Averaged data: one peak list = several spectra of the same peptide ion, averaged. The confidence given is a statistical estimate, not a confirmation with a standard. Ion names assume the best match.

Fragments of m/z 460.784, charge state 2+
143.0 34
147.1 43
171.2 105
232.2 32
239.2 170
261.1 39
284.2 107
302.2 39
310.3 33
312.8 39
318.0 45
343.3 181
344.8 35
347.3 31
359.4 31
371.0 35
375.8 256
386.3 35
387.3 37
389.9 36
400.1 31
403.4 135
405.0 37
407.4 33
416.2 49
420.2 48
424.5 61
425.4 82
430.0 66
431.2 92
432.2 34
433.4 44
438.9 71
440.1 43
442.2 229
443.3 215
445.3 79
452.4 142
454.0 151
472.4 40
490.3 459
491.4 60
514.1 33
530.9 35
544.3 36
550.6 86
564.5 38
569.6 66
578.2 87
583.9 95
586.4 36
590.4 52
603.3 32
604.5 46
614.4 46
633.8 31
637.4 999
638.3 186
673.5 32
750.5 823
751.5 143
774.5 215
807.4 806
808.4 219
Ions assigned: y5 (637.4) | y6 (750.5) | y7 (807.4) | y4 (490.3) | y6++ (375.8) | y7 iso1 (808.4) | b7 (774.5) | y5 iso1 (638.3) | y3 (343.3) | y6 iso1 (751.5) | b3 (284.2) | b2 (171.2) | b4 (431.2) | b5 (578.2) | y4 iso1 (491.4) | y1 (147.1) | b4 iso1 (432.2)
Candidate: IGLFFPVK
Confidence: near certain, 99%
Close rivals: none close
Mods: none; Matched intensity: 63%; From protein: Phospholipid-transporting ATPase accessory subunit mug89 (mug89, Q1MTQ5); Protein's organism: Schizosaccharomyces pombe; Order not fixed by the main ion series: P6-V7

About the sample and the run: organism=Schizosaccharomyces pombe. Note that fragmentation was by CID. Fragment masses are of low resolution, good to about 0.5 m/z.